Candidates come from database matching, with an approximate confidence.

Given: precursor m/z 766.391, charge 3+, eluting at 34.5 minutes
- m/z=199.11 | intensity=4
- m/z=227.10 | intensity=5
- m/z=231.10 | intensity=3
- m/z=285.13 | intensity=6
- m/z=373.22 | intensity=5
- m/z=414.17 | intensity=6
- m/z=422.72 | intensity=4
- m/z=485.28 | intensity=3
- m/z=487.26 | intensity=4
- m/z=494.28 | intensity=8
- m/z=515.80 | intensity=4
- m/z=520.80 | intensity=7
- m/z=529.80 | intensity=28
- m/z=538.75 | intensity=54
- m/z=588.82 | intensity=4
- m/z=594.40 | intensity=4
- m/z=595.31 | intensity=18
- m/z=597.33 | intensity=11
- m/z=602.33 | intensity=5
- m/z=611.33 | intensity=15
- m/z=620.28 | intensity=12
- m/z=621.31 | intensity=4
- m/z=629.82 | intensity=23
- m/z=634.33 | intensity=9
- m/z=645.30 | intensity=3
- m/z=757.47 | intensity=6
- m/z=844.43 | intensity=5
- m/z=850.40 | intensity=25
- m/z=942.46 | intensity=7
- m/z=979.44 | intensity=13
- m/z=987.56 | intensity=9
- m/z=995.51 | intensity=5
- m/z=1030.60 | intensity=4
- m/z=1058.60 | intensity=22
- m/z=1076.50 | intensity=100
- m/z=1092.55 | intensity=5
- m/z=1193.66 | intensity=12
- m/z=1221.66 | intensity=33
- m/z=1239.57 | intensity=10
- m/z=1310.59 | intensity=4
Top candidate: KRPVLYTEAYPESEFNPTR
Confidence in the match: 99%
PTMs: none
Calculated monoisotopic mass: 2296.1488 Da
Intensity explained: 80%
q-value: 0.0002
Measured neutral mass: 2296.151 Da
Residues whose order the peaks leave open: K1-L5, T7-E8, S13-E14, P17-R19
Fragment ions: y3 = 373.22; y4 = 487.26; y5 = 634.33; y7 = 850.40; y8 = 979.44; y9 = 1076.50; y9++ = 538.75; y10 = 1239.57; y10++ = 620.28; y11 = 1310.59; b5 = 594.40; b6 = 757.47; b8 = 987.56; b8++ = 494.28; b9 = 1058.60; b9++ = 529.80; b10 = 1221.66; b10++ = 611.33; b8-H2O++ = 485.28; b9-H2O++ = 520.80; b10-H2O++ = 602.33; a9 = 1030.60; a10 = 1193.66; PT internal = 199.11; PE internal = 227.10; TE internal = 231.10

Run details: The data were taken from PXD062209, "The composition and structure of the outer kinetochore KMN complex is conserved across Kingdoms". Material from Arabidopsis thaliana was analysed. Sample details: material: cell suspension culture; extract: GSrhino affinity purification, on-bead digest. The protein sample was treated with trypsin for digestion. The measurements were made on Q Exactive.